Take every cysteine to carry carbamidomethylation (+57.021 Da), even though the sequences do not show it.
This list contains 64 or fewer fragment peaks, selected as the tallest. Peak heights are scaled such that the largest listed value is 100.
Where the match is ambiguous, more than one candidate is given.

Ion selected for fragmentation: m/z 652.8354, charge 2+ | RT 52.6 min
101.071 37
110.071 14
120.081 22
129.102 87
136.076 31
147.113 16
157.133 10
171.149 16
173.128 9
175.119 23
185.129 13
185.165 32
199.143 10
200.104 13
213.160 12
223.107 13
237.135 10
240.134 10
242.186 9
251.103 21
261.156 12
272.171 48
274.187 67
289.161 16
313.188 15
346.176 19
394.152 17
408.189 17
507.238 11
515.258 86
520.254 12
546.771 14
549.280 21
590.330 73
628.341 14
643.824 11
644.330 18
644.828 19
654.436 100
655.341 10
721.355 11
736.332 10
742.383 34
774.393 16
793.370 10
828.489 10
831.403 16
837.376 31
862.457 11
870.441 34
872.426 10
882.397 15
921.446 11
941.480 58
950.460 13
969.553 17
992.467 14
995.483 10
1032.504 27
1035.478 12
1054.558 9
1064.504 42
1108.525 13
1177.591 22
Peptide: YSIAQNIPENR
Confidence: almost certain, 99%
Mods: none
Calculated monoisotopic mass: 1303.6521 Da
Error: +3.2 ppm
Explained intensity: 29%
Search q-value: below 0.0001
Annotation:
101.071 37 imm Q
110.071 14 unassigned
120.081 22 unassigned
129.102 87 unassigned
136.076 31 imm Y
147.113 16 unassigned
157.133 10 unassigned
171.149 16 unassigned
173.128 9 unassigned
175.119 23 y1
185.129 13 unassigned
185.165 32 unassigned
199.143 10 unassigned
200.104 13 unassigned
213.160 12 unassigned
223.107 13 a2
237.135 10 unassigned
240.134 10 unassigned
242.186 9 unassigned
251.103 21 b2
261.156 12 unassigned
272.171 48 unassigned
274.187 67 unassigned
289.161 16 y2
313.188 15 IAQ internal
346.176 19 b3-H2O
394.152 17 unassigned
408.189 17 unassigned
507.238 11 unassigned
515.258 86 y4
520.254 12 unassigned
546.771 14 unassigned
549.280 21 unassigned
590.330 73 unassigned
628.341 14 y5
643.824 11 precursor-H2O++
644.330 18 unassigned
644.828 19 unassigned
654.436 100 unassigned
655.341 10 unassigned
721.355 11 unassigned
736.332 10 unassigned
742.383 34 y6
774.393 16 unassigned
793.370 10 unassigned
828.489 10 unassigned
831.403 16 unassigned
837.376 31 unassigned
862.457 11 unassigned
870.441 34 y7
872.426 10 unassigned
882.397 15 unassigned
921.446 11 unassigned
941.480 58 y8
950.460 13 unassigned
969.553 17 unassigned
992.467 14 unassigned
995.483 10 unassigned
1032.504 27 unassigned
1035.478 12 unassigned
1054.558 9 y9
1064.504 42 unassigned
1108.525 13 unassigned
1177.591 22 unassigned

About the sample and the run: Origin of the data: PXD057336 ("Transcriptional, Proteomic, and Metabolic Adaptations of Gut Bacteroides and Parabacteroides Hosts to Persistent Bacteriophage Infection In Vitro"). Digestion of the proteins employed trypsin. Setup: Orbitrap Exploris 480, HCD.